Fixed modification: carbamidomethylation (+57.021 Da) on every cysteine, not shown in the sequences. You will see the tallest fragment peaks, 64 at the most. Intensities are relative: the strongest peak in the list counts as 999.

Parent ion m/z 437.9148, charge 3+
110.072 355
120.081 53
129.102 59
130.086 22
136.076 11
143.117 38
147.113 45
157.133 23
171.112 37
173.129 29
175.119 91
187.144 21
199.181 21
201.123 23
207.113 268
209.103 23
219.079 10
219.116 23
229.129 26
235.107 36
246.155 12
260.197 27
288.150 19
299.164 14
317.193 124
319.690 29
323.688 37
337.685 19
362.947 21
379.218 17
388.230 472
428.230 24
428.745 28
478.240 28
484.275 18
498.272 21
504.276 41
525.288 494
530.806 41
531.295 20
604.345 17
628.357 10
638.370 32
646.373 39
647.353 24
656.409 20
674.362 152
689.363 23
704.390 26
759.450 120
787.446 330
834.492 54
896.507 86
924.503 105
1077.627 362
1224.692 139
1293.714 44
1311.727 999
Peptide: SFSRPVLHAAAR
Confidence: very high
Other possibilities: nothing close
Formula: C58H94N20O15
Intensity explained: 85%
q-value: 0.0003
Observed mass: 1310.723 Da
Residues the ladder does not order: S3-R4
Peak assignments:
110.072,immonium H
120.081,immonium F
175.119,y1
207.113,a2
209.103,int HA
229.129,y2-NH3
235.107,b2
246.155,y2
288.150,b5²⁺
317.193,y3
319.690,y6²⁺
337.685,b6²⁺
388.230,y4
478.240,b4
498.272,b9²⁺
525.288,y5
530.806,y10-NH3²⁺
638.370,y6
674.362,b6
759.450,a7
787.446,b7
834.492,y8
896.507,a8
924.503,b8
1077.627,y10
1224.692,y11
1311.727,precursor

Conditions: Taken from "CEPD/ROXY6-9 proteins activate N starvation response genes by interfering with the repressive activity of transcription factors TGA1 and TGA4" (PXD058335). Taxonomy: Arabidopsis thaliana. Cleavage enzyme: trypsin. Spectra from Q Exactive HF. Charge deconvolution was applied to those fragments whose charge was readable.